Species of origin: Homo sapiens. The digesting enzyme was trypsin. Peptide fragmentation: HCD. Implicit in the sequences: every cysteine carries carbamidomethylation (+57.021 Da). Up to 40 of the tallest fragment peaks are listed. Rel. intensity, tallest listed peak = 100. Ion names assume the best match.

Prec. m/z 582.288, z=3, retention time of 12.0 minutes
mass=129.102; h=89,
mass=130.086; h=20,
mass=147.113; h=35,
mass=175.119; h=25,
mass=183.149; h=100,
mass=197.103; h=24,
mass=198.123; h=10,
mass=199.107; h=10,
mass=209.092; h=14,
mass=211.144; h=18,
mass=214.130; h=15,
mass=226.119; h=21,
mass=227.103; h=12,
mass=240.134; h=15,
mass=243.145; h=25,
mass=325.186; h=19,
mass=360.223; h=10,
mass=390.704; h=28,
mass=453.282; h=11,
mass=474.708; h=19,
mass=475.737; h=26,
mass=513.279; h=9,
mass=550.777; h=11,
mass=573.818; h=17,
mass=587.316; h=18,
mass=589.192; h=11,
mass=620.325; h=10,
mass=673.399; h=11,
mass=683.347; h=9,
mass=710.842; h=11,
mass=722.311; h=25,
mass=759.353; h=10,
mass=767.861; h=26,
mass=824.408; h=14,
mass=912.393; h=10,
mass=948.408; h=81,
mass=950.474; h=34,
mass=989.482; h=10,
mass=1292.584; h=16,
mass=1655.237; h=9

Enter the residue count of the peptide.
15 residues long.

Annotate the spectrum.
147.113: y1
360.223: y3
722.311: y6
948.408: y8
474.708: y8²⁺
1292.584: y11
710.842: y12²⁺
767.861: y13²⁺
824.408: y14²⁺
211.144: b2
325.186: b3
453.282: b4
129.102: y1-H2O
130.086: y1-NH3
759.353: y13-NH3²⁺
183.149: a2
199.107: int. PE-CO
209.092: int. PE-H2O
227.103: int. PE
243.145: int. NK
589.192: int. PESCD

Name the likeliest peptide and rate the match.
PINKSEKPESCDNVK
Assignment confidence: high

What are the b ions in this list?
b2, b3 and b4.

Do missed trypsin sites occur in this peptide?
The number of missed sites is 1: after K4.

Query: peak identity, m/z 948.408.
The ion y8 accounts for m/z 948.408: the last 8 residues (PESCDNVK), charge 1+.

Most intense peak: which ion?
The ion a2 gives the peak at m/z 183.149; it corresponds to the first 2 residues (PI), charge 1+, minus CO.